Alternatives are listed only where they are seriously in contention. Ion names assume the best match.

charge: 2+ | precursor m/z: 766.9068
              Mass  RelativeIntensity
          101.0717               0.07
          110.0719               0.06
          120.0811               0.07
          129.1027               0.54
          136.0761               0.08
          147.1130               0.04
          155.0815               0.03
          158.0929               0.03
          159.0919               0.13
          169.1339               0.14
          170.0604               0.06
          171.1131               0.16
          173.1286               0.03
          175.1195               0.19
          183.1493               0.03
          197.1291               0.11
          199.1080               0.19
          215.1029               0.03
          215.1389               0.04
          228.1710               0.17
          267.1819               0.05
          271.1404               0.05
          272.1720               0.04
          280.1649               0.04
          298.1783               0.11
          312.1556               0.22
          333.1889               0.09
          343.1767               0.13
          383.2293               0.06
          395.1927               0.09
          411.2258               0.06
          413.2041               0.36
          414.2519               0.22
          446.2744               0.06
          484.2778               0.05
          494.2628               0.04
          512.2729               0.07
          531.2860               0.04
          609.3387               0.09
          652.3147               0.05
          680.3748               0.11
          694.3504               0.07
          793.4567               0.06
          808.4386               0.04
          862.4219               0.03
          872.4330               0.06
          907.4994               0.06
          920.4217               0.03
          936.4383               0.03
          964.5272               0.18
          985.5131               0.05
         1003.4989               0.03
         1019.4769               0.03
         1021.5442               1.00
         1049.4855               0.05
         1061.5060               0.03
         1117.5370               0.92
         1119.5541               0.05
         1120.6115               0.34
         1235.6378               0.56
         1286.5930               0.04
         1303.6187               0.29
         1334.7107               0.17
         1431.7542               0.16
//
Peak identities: y1 +R at 175.12; y3 +GT at 333.19; y4 +L at 446.27; y5 +Y at 609.34; y6 +A at 680.37; y7 +L at 793.46; y8 +N at 907.50; y9 +G at 964.53; y10 +G at 1021.54; y11 +V at 1120.61; y12 +D at 1235.64; y13 +V at 1334.71; y14 +P at 1431.75; b2 +TP at 199.11; b3 +V at 298.18; b4 +D at 413.20; b5 +V at 512.27; y1-NH3 at 158.09; b3-H2O at 280.16; b4-H2O at 395.19; b5-H2O at 494.26; a2 at 171.11; a5 at 484.28; int(PV-CO) at 169.13; int(PV) at 197.13; int(VD) at 215.10; int(PVD) at 312.16; int(PVDV) at 411.23; imm Y at 136.08
Peptide call: TPVDVGGNLAYLGTR (confidence 99%)
Mods: none
Calculated monoisotopic mass: 1531.7995 Da
Precursor error: -0.3 ppm
Share of listed intensity explained: 57%
Bonds covered: 13 of 14
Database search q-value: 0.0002
Species: Trypanosoma brucei

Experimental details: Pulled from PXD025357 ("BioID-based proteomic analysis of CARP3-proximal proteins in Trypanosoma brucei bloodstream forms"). This sample is of Trypanosoma brucei origin. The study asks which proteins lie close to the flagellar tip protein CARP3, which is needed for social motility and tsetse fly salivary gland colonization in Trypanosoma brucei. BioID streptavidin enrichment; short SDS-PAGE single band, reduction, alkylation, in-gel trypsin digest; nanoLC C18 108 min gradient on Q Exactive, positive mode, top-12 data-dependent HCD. Sample conditions: material: cells; time: bloodstream form. The proteins had been digested by trypsin. The measurements were made on Q Exactive. Multiply charged fragments may be listed at their singly charged m/z, since the data were charge-deconvoluted.